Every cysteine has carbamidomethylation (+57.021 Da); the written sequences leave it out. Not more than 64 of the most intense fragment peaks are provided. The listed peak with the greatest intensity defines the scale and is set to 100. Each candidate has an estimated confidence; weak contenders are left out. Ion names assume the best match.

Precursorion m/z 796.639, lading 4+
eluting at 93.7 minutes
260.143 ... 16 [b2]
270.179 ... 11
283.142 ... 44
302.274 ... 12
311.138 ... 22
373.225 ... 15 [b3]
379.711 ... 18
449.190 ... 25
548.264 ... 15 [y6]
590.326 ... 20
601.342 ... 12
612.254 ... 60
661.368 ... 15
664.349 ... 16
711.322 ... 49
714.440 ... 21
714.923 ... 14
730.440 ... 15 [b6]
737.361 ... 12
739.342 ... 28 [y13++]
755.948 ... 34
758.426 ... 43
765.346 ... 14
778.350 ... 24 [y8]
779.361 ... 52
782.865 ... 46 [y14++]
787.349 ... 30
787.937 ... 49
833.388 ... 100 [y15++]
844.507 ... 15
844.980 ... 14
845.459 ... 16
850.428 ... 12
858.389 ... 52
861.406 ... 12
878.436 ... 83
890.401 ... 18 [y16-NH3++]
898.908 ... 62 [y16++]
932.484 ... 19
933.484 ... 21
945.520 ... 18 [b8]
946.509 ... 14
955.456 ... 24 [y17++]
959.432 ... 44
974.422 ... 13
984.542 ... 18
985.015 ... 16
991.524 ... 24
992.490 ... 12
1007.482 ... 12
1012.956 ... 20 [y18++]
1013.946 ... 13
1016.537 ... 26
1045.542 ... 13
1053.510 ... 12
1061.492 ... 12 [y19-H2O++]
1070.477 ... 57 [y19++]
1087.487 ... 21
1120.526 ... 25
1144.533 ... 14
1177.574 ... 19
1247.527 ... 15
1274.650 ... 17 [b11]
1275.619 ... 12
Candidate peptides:
#1 MKLPLFTNVDDLMTSWDRLETEGGSEAK: strong, 90%
Formula: C138H219N35O47S2 | Bond coverage: 13 of 27 | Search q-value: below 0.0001 | Protein match: E3 UFM1-protein ligase 1-like N-terminal domain-containing protein (Esi_0098_0081, D7G9I2) | Location: 1008-1035 | Stretches of unproven order: M1-K2, P4-F6, T7-N8, W16-E20, T21-E22, G23-K28

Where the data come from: The specimen is from Ectocarpus siliculosus. The sample: strain: Ec32; material: histones from isolated nuclei; extract: acid-extracted histones, SDS-PAGE gel band, protease digest. The protease here was trypsin. These are HCD spectra acquired on Q Exactive HF-X.